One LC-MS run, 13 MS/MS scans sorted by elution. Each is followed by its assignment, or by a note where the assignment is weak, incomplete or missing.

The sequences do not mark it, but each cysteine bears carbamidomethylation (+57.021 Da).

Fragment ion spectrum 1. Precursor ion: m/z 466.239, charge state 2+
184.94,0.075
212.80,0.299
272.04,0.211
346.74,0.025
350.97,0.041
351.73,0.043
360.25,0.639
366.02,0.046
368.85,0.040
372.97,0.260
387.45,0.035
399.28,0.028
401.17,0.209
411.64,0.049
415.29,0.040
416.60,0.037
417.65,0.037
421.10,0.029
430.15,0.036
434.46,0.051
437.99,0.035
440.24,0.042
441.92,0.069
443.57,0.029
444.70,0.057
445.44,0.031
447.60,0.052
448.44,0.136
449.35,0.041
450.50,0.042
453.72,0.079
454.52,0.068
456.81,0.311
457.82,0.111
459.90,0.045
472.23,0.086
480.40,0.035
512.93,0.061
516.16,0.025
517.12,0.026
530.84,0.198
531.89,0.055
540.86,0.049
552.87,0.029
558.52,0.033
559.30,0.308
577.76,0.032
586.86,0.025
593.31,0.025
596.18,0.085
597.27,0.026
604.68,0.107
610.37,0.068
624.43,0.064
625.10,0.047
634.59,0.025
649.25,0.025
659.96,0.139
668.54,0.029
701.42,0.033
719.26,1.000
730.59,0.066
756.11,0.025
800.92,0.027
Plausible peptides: no confident match

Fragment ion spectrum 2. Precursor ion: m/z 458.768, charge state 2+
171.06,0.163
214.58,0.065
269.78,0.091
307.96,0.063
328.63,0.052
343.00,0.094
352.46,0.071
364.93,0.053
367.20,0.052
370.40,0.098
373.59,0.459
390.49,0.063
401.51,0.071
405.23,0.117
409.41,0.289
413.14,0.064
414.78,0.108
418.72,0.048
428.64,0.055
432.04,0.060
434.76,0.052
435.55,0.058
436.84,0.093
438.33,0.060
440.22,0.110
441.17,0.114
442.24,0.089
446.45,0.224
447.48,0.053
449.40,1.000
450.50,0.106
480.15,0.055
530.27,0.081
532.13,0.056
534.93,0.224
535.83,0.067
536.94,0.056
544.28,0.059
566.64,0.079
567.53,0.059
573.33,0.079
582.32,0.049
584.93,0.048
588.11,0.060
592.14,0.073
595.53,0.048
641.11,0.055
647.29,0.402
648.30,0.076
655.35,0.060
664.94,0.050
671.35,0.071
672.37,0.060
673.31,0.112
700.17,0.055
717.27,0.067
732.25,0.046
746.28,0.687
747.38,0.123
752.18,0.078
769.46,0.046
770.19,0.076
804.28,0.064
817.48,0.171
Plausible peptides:
- VAVYHTVK - 65%
- other - 35%
What each peak is: 647.29 -> y5 | 746.28 -> y6 | 373.59 -> y6++ | 817.48 -> y7 | 409.41 -> y7++ | 171.06 -> b2 | 671.35 -> b6 | 405.23 -> a4 | 449.40 -> prec-H2O++ | 648.30 -> y5 M+1 | 747.38 -> y6 M+1

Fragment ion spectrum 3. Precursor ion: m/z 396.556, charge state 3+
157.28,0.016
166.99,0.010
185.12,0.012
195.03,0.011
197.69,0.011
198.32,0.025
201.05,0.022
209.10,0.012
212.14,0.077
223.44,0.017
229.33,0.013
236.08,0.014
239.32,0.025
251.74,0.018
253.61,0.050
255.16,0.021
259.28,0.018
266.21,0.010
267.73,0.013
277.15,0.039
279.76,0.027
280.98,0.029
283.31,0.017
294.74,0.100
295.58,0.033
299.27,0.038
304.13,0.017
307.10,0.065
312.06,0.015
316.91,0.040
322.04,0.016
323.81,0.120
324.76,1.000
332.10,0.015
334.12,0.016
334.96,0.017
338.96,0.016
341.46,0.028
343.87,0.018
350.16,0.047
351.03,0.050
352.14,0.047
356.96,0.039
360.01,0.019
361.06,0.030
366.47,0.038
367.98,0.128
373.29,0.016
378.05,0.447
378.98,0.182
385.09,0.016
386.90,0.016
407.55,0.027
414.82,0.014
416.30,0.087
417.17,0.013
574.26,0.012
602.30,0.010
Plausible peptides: none found

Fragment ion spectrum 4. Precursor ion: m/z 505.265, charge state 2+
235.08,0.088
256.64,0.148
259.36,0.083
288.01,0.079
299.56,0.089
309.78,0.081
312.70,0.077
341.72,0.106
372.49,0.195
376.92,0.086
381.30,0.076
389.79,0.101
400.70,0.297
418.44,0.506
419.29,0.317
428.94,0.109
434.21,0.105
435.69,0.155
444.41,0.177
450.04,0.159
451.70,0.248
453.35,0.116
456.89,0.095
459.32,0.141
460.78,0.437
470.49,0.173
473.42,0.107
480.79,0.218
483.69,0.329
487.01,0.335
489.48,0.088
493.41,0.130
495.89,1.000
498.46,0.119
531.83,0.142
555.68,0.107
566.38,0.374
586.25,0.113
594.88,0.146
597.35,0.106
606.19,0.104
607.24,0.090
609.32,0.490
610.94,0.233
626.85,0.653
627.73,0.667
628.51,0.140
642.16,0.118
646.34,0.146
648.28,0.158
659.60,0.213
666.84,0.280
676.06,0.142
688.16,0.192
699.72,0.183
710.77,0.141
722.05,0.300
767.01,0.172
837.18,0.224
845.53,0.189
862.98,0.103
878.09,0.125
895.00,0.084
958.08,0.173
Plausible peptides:
- DGDITVVYK - 40%
- other - 60%
What each peak is: 309.78 -> y2 | 609.32 -> y5 | 722.05 -> y6 | 837.18 -> y7 | 288.01 -> b3 | 400.70 -> b4 | 862.98 -> b8 | 495.89 -> prec-H2O++

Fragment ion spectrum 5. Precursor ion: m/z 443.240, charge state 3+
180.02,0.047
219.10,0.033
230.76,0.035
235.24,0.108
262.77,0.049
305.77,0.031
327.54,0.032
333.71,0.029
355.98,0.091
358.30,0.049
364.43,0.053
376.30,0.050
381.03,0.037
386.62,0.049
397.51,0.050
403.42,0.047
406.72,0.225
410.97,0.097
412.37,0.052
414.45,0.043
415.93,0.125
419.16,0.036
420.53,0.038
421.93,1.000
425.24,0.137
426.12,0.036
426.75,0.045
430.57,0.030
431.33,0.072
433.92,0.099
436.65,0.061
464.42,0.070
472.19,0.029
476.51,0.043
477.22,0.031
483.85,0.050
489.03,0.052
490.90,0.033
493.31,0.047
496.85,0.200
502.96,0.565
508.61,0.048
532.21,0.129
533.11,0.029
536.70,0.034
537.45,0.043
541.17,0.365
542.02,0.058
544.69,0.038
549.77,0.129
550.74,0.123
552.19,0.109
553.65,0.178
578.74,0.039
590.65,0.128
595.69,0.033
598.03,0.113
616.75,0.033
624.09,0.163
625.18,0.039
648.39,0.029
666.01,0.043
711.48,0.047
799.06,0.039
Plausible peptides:
- M(+15.99)VEIQLNSIHK - 85%
- other - 15%
Modifications: oxidation on M1 | Molecular formula: C57H98N16O18S | Explained intensity: 8% | Backbone bonds with an ion: 3 of 10 | Species: Trichococcus patagoniensis | Order not fixed by the main ion series: M1-V2, I4-Q5, L6-K11
What each peak is: 711.48 -> y6 | 541.17 -> y9++ | 376.30 -> b3 | 219.10 -> a2

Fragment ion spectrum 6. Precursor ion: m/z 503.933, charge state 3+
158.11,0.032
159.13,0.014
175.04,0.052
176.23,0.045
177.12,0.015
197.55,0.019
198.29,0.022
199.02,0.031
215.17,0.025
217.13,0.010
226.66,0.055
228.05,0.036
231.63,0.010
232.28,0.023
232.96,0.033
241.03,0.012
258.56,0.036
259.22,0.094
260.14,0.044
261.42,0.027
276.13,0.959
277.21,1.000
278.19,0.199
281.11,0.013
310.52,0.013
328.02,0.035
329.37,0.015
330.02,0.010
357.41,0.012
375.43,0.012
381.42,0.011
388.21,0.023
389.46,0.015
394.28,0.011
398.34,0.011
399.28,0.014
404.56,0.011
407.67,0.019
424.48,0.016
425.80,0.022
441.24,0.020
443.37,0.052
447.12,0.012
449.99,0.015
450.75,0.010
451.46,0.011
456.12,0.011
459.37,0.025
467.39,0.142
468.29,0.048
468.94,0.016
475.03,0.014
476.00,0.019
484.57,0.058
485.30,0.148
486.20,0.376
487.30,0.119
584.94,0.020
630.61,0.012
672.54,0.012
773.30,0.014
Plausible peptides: none found

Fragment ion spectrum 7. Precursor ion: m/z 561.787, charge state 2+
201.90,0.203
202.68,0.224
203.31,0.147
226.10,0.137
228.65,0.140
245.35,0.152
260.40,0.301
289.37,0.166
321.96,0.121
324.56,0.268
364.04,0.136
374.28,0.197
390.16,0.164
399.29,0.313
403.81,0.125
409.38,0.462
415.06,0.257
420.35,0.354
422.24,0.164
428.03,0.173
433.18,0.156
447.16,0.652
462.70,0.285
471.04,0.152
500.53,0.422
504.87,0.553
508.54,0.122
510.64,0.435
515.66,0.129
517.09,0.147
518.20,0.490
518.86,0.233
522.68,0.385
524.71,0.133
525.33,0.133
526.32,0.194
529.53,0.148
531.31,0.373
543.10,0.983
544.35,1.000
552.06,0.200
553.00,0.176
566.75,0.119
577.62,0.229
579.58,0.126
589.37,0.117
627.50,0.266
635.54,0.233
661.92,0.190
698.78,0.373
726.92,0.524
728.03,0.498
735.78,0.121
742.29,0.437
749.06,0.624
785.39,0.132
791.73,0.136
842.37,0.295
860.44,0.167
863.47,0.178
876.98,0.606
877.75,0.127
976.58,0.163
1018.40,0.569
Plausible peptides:
- NMQNFDLLK - 80%
- other - 20%
What each peak is: 749.06 -> y6 | 876.98 -> y7 | 504.87 -> y8++ | 228.65 -> b2-NH3 | 471.04 -> y4-NH3 or b4-NH3

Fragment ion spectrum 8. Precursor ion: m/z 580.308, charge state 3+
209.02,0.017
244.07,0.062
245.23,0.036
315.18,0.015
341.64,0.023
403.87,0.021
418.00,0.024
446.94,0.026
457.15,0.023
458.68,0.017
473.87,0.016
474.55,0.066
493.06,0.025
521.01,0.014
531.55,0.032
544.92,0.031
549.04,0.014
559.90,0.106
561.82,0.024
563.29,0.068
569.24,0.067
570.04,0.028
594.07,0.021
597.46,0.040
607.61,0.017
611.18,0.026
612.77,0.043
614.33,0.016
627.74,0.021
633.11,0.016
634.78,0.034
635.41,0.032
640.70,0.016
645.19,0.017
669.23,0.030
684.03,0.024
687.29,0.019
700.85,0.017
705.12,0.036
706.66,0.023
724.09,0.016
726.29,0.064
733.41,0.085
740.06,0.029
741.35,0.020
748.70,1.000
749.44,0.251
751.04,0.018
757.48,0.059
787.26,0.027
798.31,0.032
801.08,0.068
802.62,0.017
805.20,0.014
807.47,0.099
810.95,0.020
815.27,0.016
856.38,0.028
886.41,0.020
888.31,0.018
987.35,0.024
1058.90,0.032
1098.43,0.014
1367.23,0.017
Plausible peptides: no reliable match

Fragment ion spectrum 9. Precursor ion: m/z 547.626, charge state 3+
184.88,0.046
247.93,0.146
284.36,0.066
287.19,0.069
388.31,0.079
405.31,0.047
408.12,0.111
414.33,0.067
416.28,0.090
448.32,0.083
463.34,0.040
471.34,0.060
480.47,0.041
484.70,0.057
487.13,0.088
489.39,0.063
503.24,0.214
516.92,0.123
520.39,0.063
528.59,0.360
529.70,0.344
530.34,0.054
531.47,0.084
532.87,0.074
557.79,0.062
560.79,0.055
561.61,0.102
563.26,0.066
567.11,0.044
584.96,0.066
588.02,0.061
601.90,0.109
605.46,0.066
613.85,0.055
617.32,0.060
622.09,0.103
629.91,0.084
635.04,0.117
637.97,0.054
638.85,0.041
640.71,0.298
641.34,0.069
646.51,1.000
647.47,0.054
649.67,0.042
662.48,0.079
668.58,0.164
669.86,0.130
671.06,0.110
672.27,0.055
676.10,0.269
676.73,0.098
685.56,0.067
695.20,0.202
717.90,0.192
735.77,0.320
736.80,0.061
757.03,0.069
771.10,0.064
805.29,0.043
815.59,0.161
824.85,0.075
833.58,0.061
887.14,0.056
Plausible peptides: no peptide assigned

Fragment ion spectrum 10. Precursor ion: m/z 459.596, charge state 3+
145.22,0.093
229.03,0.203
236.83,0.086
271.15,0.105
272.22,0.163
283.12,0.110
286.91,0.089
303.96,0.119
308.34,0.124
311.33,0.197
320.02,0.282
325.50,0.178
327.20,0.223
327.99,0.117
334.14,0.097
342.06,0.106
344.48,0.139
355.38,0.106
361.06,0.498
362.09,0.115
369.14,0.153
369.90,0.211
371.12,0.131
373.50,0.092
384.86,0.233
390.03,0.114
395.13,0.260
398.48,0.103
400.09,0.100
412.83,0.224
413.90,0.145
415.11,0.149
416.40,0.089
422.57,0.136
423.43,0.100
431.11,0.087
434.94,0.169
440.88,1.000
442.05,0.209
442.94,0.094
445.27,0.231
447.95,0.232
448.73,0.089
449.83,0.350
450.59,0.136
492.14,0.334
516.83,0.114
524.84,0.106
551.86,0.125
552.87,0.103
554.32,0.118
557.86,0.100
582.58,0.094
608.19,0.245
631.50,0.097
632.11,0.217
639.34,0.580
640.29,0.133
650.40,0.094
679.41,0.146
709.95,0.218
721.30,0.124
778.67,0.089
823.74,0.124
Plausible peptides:
- NGRPELAFFVVK - 80%
- other - 20%
What each peak is: 492.14 -> y4 | 639.34 -> y5 | 334.14 -> b6++ | 369.90 -> b7++ | 361.06 -> b7-H2O++ or b7-NH3++ | 640.29 -> y5 M+1

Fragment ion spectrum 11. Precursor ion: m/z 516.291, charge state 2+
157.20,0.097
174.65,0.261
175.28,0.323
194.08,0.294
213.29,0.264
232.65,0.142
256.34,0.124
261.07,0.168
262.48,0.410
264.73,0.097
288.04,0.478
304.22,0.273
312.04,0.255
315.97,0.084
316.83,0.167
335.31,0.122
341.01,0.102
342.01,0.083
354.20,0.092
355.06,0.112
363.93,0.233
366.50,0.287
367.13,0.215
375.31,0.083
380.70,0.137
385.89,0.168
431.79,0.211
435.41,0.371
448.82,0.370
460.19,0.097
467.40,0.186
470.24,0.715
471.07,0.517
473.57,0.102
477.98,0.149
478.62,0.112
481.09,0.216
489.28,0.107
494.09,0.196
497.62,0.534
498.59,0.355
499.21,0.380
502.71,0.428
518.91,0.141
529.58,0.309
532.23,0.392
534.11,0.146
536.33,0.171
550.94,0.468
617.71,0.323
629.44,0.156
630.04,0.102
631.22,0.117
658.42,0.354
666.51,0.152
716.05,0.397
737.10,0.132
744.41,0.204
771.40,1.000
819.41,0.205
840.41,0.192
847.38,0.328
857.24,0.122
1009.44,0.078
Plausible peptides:
- EMLVRDLR - 70%
- other - 30%
What each peak is: 175.28 -> y1 | 288.04 -> y2 | 658.42 -> y5 | 771.40 -> y6 | 261.07 -> b2 | 629.44 -> b5 | 744.41 -> b6 | 857.24 -> b7 | 840.41 -> b7-NH3

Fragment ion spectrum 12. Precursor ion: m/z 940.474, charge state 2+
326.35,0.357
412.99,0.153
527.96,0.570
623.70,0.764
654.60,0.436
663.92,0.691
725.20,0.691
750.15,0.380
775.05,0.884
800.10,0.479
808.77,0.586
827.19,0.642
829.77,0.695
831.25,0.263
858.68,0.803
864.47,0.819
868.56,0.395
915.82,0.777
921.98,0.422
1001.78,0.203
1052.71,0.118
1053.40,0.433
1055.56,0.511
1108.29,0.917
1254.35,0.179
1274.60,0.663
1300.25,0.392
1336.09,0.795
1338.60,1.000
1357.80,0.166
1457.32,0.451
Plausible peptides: no reliable match

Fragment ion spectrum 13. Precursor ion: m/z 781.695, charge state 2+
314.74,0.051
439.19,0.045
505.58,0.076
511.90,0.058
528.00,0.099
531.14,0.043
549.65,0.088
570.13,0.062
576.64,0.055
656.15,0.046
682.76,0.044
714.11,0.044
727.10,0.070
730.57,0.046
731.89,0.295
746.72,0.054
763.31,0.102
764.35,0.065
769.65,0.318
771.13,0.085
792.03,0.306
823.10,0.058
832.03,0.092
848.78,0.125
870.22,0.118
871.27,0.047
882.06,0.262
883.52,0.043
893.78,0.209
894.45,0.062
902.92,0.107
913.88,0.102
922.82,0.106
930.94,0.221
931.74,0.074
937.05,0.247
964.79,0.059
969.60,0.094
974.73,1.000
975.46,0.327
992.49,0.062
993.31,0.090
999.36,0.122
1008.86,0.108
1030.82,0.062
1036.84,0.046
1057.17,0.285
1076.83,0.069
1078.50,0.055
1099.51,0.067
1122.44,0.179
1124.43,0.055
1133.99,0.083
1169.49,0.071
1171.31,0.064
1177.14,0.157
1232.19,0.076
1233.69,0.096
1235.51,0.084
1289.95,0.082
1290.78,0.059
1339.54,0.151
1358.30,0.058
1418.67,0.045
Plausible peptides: unassigned

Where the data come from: Origin (species): Trichococcus patagoniensis. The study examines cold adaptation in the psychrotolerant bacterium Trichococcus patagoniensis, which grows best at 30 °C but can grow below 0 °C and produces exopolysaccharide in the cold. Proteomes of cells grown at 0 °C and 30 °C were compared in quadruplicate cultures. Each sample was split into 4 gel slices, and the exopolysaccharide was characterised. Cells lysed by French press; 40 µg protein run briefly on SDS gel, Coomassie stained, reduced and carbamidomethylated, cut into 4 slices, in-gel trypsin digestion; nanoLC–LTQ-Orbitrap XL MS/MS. Sample conditions: strain: DSM 18806T; material: cells; treatment: growth at 0 °C; extract: French press lysate, in-gel tryptic digest; fraction: gel slice c. The enzyme used for digestion was trypsin. Fragmentation | CID. Expect fragment mass errors of up to 0.5 m/z.